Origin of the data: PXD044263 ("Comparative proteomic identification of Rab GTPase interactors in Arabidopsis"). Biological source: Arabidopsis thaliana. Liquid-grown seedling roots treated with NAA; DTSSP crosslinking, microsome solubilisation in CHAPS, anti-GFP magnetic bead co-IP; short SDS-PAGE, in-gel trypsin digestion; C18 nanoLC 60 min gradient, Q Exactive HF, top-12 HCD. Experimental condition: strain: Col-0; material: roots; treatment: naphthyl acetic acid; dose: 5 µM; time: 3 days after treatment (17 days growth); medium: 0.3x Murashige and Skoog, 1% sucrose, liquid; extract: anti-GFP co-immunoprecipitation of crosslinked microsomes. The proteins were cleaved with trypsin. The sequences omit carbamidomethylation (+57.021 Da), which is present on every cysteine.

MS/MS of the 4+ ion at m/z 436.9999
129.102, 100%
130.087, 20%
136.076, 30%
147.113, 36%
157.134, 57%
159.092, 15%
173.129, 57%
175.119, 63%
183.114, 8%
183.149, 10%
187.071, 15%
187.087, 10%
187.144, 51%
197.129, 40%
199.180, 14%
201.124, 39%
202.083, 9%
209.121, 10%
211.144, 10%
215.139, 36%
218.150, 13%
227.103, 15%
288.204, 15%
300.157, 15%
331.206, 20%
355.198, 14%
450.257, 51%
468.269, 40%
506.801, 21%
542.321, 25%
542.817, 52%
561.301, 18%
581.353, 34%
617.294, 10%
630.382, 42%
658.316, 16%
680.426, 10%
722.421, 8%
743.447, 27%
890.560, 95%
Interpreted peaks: {"y1 +R": 175.119, "y3 +VG": 331.206, "y4 +H": 468.269, "y5 +I": 581.353, "y6 +V": 680.426, "y8 +PL": 890.560, "b2 +LS": 201.124, "y4-H2O": 450.257, "b2-H2O": 183.114, "a2": 173.129, "int PEK": 355.198}
Possible peptides: {"LSNGEPEKPLVIHVGR": "90%"}
Monoisotopic mass: 1743.9632 Da
Mass error: +4.2 ppm
Bonds covered: 7 of 15
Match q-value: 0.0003
Residues whose order the peaks leave open: L1-S2, N3-K8, P9-L10, V14-G15